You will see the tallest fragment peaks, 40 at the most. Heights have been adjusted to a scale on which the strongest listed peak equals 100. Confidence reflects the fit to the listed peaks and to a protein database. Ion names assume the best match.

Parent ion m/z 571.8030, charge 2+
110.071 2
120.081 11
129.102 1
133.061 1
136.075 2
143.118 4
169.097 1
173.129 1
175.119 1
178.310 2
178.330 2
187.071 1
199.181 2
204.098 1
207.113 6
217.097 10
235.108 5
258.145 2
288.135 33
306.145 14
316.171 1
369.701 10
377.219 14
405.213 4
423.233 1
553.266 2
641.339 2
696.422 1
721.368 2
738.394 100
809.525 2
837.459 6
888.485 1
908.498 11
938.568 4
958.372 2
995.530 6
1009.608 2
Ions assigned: 175.119 is y1 +R, 423.233 is y3 +FT, 641.339 is y5 +AF, 738.394 is y6 +P, 369.701 is y6++, 837.459 is y7 +V, 908.498 is y8 +A, 995.530 is y9 +S, 235.108 is b2 +FS, 306.145 is b3 +A, 405.213 is b4 +V, 721.368 is y6-NH3, 217.097 is b2-H2O, 288.135 is b3-H2O, 207.113 is a2, 377.219 is a4, 169.097 is int PA, 258.145 is int SAV, 120.081 is imm F
First choice: FSAVPAFFTR
P(correct): 99%
Chemical formula: C56H79N13O13
Theoretical neutral mass: 1141.5920 Da
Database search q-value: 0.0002
Neutral mass: 1141.591 Da
Residues the ladder does not order: A6-F7, F8-T9

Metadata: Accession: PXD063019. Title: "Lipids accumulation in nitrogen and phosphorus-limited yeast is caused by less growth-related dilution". The study covers Yarrowia lipolytica and Rhodotorula toruloides. The sample: strain: IFO0880; material: cells; method: label-free data-dependent acquisition, Orbitrap Fusion Lumos. Peptides were produced with trypsin as the protease. Spectra were acquired by HCD fragmentation.